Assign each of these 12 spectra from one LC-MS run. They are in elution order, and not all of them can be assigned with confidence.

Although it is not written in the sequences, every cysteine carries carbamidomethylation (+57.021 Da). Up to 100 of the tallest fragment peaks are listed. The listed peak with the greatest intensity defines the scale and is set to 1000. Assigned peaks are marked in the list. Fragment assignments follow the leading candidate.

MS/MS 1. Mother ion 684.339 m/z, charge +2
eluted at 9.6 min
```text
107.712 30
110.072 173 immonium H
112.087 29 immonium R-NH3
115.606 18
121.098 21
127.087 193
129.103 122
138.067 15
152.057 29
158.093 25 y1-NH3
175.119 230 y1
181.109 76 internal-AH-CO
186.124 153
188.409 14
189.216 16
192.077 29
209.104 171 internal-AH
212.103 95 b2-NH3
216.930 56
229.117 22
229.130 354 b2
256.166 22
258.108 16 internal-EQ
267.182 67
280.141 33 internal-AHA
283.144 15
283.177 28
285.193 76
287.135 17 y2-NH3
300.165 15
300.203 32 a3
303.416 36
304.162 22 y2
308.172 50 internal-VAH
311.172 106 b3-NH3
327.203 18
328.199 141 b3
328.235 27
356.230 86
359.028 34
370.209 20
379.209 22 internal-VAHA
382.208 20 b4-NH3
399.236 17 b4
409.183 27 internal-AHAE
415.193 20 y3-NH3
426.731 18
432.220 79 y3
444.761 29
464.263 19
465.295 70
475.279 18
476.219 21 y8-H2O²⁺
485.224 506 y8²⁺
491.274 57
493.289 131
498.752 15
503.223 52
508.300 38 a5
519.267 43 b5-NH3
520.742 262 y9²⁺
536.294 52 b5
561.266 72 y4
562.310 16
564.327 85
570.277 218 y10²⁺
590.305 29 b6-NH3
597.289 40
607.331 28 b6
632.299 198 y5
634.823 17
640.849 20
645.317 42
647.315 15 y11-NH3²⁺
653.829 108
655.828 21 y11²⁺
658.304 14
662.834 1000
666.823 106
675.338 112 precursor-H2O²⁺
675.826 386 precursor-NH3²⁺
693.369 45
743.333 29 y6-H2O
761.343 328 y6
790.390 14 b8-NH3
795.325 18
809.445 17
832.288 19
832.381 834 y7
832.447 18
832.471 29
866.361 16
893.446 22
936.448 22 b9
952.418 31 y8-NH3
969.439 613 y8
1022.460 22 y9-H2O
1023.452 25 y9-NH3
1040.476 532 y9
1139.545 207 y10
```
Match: GK(carb)VAHAEAEQER
How sure: high, 85%
Close rivals: other - very low, 15%
Backbone bonds with an ion: 11 of 11
Order taken from the database: none

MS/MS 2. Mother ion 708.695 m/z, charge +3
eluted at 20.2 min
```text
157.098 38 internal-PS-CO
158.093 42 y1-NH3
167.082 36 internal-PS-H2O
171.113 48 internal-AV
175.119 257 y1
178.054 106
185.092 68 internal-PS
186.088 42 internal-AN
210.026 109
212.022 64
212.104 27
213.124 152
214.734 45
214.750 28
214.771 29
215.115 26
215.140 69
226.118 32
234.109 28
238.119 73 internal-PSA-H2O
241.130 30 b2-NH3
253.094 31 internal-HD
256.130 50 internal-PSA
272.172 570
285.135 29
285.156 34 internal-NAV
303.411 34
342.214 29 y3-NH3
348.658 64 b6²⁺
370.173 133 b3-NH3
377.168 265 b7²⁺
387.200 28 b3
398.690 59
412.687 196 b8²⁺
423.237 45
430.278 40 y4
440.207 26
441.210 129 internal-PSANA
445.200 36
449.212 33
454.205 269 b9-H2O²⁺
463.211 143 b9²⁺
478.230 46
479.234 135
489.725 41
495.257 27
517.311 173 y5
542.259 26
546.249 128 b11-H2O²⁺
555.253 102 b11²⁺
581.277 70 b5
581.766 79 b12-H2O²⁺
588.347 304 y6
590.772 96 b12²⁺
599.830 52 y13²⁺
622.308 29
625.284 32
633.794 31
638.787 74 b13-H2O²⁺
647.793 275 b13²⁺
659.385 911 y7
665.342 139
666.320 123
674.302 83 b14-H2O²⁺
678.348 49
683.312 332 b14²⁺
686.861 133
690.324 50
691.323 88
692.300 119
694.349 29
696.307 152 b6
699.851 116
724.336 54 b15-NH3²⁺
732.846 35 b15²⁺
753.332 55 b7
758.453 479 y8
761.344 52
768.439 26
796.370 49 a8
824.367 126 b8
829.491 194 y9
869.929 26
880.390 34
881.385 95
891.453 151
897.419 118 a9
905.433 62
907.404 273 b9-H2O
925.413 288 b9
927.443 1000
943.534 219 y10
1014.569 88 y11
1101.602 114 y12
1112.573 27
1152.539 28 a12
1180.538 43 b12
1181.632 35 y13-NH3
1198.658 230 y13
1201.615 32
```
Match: TREGHDGATPSANAVAASALAR at M+1
How sure: very high, 99%
Close rivals: n/a
Backbone bonds with an ion: 16 of 21
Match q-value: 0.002
Order taken from the database: T1-E3, G4-H5, A19-A21

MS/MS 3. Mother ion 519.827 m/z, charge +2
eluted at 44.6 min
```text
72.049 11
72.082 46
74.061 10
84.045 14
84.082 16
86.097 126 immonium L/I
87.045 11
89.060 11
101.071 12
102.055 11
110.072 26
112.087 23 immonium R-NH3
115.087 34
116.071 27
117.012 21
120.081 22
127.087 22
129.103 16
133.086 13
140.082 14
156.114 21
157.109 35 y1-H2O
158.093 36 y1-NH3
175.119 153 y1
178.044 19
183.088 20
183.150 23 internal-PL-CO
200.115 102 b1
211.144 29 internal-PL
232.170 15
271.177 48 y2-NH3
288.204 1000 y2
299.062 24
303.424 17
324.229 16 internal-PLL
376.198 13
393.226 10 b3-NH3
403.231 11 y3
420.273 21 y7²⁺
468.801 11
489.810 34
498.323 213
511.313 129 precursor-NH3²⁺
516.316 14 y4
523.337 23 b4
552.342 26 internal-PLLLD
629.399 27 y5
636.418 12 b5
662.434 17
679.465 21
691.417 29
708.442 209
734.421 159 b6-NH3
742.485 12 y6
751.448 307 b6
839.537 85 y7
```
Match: (carb)-RPLLLDLR
How sure: high, 85%
Close rivals: other - very low, 15%
Backbone bonds with an ion: 7 of 7
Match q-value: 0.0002
Order taken from the database: none

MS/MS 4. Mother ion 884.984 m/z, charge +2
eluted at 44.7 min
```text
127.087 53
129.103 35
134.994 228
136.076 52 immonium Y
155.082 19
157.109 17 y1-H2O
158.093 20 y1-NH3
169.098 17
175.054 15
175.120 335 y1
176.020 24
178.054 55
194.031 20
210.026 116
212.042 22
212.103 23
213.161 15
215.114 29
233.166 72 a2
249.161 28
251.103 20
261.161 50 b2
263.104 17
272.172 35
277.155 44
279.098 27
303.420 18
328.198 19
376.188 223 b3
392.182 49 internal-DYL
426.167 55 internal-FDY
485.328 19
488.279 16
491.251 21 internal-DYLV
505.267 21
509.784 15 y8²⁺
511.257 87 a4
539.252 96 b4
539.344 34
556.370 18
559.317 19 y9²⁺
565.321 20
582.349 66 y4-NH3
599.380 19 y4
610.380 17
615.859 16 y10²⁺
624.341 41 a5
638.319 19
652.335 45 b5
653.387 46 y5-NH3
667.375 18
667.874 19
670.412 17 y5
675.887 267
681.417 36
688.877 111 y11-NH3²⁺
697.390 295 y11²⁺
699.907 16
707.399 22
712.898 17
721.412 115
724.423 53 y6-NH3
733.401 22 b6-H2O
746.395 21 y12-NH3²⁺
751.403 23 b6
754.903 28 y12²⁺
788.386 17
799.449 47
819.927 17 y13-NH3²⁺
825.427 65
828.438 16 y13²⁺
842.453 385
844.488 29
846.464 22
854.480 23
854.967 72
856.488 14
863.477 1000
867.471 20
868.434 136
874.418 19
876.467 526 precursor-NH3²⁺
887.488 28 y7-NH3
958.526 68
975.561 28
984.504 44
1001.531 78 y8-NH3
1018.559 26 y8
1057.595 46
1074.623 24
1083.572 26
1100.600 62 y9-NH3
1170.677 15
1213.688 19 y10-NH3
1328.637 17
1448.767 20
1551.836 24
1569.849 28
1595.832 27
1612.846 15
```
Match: LFDYLVNYAAPK(carb)RR
How sure: high, 85%
Close rivals: other - very low, 15%
Backbone bonds with an ion: 9 of 13
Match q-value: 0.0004
Order taken from the database: N7-A9, P11-R13

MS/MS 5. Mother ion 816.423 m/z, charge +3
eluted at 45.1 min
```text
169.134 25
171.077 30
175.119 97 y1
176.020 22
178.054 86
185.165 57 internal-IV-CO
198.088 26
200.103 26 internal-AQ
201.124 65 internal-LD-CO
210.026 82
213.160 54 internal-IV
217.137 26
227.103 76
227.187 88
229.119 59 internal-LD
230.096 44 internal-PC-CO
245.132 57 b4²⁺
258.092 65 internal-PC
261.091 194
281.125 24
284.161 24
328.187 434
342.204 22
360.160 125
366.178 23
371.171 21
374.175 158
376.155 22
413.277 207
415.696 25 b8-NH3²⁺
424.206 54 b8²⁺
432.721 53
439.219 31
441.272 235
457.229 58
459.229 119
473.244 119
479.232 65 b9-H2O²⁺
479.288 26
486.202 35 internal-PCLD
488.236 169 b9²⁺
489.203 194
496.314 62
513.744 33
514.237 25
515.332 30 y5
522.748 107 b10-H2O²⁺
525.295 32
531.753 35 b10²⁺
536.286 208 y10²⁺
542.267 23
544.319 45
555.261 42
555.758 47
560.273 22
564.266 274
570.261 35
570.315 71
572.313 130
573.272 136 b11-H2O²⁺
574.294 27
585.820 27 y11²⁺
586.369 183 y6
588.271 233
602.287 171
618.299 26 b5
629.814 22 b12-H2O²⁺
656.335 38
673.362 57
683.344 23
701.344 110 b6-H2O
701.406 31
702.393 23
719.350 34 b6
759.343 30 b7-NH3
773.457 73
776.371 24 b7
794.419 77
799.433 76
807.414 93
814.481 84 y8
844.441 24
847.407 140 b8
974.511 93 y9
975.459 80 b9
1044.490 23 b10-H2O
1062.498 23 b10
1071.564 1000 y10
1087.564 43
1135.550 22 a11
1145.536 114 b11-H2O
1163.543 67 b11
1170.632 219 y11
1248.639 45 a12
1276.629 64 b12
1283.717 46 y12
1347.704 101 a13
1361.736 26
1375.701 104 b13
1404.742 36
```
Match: QFRGETGAQSTIVPCLDAGLGIR at M+1
How sure: very high, 98%
Close rivals: n/a
Backbone bonds with an ion: 15 of 22
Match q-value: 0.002
Order taken from the database: Q1-G4, L16-D17, G19-I22

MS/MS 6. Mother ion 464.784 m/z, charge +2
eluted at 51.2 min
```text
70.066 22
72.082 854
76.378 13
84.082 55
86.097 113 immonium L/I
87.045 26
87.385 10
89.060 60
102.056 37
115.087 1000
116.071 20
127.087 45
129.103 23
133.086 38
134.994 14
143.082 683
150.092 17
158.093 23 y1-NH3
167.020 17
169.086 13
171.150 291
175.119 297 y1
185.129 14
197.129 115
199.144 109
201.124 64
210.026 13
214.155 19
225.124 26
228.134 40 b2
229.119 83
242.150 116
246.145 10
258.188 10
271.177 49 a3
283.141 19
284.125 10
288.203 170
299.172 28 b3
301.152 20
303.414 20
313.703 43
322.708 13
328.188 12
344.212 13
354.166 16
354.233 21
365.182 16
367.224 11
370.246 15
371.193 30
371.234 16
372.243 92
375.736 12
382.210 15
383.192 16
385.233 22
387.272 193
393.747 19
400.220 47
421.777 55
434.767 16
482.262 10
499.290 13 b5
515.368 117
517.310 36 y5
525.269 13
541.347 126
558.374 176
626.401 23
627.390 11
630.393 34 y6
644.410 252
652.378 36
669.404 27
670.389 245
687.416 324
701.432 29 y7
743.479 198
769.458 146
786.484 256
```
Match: (carb)-AIALSLAAR
How sure: low, 40%
Close rivals: other - low, 60%

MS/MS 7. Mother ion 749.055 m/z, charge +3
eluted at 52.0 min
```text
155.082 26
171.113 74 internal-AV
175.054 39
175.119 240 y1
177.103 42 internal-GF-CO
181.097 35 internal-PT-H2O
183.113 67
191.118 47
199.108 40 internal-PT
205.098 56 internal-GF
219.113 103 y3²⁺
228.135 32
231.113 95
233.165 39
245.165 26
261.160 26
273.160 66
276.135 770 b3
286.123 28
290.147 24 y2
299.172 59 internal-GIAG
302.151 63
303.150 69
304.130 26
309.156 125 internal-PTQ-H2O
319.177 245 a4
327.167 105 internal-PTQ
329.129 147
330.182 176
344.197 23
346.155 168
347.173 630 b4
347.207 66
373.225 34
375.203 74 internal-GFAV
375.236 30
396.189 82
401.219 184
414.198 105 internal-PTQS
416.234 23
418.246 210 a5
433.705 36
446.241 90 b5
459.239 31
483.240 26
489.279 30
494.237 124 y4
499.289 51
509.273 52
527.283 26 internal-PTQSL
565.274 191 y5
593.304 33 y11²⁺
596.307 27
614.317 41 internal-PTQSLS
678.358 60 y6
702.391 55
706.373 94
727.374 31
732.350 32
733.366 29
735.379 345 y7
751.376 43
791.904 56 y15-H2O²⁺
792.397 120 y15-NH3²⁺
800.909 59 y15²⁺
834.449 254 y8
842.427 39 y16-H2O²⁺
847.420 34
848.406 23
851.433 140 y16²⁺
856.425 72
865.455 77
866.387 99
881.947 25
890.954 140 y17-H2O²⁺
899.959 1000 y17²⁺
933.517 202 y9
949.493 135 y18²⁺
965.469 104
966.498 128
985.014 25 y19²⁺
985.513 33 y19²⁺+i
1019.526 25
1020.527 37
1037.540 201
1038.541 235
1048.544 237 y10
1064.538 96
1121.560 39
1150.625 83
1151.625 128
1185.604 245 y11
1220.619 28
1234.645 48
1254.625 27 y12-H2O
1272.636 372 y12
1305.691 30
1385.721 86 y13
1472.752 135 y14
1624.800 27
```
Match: AGFAVPTQSLSHDVVGIAGFDR at M+1
How sure: very high, 99%
Close rivals: n/a
Backbone bonds with an ion: 19 of 21
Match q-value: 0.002
Order taken from the database: A1-F3

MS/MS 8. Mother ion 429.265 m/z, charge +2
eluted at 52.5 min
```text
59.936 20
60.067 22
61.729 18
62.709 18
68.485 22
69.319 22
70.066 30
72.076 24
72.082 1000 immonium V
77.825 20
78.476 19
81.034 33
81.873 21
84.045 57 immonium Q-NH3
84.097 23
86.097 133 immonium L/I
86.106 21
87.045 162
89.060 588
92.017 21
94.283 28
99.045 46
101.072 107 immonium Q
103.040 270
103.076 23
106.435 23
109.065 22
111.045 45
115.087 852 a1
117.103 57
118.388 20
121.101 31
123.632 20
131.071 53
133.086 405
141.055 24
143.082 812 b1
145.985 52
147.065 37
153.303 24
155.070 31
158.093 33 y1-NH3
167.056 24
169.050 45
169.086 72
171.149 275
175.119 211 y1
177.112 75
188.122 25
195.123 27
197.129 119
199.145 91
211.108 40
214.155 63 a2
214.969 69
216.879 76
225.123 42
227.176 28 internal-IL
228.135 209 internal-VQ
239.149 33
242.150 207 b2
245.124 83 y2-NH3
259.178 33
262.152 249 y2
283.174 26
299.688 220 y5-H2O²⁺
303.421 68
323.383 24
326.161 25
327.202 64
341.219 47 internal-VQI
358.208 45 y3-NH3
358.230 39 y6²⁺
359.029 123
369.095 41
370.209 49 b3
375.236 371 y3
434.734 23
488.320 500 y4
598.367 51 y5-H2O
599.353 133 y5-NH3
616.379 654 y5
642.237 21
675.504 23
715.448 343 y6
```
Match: (carb)-VVQILSR
How sure: high, 85%
Close rivals: other - very low, 15%
Backbone bonds with an ion: 6 of 6
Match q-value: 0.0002
Order taken from the database: none

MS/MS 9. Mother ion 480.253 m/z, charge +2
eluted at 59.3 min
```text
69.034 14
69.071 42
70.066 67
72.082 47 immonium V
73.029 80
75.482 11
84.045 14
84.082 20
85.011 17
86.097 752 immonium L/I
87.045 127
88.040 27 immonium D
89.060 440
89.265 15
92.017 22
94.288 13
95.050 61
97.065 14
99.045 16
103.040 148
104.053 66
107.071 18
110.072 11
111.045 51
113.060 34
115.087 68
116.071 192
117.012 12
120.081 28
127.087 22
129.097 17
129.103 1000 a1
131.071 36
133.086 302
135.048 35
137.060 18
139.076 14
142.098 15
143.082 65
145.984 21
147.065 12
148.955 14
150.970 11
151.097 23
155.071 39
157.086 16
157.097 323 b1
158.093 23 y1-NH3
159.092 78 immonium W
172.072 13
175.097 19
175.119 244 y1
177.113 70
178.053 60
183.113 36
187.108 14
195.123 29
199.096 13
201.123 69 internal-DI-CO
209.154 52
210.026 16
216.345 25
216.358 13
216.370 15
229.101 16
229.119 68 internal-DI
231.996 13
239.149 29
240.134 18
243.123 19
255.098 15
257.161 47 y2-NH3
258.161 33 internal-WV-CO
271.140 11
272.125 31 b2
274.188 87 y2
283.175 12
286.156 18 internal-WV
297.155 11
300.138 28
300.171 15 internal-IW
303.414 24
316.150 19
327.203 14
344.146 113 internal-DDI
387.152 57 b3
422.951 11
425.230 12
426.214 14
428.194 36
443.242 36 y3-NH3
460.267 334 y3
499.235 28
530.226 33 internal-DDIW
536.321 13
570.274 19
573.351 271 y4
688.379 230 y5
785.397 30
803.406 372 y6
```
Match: (carb)-IDDIWVR
How sure: high, 90%
Close rivals: n/a
Backbone bonds with an ion: 6 of 6
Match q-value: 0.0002
Order taken from the database: none

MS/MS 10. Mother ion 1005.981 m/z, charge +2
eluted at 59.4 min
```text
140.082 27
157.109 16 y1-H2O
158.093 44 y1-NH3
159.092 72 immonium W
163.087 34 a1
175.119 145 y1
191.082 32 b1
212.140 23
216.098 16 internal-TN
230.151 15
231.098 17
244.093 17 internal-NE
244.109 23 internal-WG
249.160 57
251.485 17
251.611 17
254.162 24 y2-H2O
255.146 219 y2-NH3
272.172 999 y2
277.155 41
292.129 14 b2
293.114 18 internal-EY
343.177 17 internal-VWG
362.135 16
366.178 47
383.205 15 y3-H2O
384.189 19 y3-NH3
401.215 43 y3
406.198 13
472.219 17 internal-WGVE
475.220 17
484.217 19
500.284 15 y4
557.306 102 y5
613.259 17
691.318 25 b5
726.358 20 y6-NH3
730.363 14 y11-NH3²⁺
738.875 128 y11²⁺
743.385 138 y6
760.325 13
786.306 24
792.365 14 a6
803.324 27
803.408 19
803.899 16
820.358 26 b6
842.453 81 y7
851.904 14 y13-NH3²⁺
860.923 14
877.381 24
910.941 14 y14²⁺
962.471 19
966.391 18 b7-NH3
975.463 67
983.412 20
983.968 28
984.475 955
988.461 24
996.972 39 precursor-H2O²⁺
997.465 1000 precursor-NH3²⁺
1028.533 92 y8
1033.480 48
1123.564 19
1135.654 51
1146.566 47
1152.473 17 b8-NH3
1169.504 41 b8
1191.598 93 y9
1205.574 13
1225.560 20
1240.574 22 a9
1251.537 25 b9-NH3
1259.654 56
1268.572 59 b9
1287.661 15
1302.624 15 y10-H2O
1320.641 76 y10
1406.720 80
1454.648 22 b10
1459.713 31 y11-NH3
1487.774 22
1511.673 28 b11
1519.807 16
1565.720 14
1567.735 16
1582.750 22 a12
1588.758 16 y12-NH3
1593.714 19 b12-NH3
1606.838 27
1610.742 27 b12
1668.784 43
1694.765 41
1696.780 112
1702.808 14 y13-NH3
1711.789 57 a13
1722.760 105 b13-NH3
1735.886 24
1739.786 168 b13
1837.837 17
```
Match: (carb)-FTNEREYWVWGVEPR
How sure: high, 85%
Close rivals: other - very low, 15%
Backbone bonds with an ion: 13 of 14
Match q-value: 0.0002
Order taken from the database: N3-E4

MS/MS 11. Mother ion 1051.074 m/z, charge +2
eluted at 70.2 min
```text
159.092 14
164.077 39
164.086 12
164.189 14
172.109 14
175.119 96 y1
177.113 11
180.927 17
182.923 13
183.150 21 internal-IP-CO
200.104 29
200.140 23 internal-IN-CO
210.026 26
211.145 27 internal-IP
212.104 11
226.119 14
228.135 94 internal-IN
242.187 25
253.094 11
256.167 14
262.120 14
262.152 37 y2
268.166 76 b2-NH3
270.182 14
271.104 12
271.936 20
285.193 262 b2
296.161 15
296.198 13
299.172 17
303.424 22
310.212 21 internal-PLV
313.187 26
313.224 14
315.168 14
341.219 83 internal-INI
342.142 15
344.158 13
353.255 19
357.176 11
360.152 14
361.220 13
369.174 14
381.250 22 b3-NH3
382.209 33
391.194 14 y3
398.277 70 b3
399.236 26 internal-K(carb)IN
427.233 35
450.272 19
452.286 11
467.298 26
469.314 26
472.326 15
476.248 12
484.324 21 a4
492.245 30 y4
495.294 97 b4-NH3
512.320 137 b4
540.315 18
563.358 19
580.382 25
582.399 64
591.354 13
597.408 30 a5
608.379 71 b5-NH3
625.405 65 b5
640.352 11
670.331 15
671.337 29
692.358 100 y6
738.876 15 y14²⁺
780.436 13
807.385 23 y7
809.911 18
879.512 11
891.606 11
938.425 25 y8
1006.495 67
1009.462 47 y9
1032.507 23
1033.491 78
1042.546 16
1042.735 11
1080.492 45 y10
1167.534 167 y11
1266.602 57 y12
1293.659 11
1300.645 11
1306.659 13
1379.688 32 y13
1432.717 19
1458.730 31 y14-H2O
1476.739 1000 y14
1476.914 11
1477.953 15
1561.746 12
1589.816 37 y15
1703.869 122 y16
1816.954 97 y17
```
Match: IK(carb)INIPLVSAAMDTVTESR
How sure: moderate, 75%
Close rivals: (carb)-IKINIPLVSAAMDTVTESR - very low, 15%
The peaks do not settle the modification site.

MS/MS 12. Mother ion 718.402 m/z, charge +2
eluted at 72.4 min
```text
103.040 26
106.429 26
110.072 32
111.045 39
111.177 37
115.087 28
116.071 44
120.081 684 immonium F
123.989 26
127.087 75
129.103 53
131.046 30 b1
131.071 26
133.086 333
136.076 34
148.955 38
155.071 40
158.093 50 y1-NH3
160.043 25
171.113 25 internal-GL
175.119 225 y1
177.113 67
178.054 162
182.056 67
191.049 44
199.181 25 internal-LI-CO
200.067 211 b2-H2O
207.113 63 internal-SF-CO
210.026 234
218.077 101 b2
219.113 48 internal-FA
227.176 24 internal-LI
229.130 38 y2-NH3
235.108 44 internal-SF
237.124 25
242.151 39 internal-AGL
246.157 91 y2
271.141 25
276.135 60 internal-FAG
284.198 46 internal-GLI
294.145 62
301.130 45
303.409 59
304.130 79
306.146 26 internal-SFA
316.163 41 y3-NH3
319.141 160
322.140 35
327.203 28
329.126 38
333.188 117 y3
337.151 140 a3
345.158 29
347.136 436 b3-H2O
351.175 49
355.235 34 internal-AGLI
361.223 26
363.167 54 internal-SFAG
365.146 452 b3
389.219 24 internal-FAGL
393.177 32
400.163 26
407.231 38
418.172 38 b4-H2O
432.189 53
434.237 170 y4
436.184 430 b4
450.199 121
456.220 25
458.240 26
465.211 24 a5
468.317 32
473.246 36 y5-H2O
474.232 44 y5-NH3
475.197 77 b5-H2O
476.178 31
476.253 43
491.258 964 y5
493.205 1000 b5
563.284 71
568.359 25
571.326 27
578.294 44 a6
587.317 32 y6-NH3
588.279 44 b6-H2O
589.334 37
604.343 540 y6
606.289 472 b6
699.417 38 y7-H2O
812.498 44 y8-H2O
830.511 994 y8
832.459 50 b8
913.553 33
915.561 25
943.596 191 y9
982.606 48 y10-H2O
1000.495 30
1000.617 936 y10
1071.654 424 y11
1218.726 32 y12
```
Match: (carb)-SSFAGLIILGTSAR
How sure: high, 90%
Close rivals: n/a
Backbone bonds with an ion: 12 of 13
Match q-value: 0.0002
Order taken from the database: none

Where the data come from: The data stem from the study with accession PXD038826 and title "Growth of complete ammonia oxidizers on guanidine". Material from Candidatus Nitrospira inopinata was analysed. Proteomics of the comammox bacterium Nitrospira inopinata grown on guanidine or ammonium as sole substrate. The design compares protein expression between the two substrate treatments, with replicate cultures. Cells lysed in urea/thiourea, reduced with DTT, alkylated with iodoacetamide, trypsin digested, desalted on C18 ZipTips; nanoLC-MS on Q Exactive HF, Orbitrap MS 350-1550 m/z at 120,000 resolution. Protease for the digest: trypsin. Spectra were recorded on Q Exactive HF using HCD fragmentation.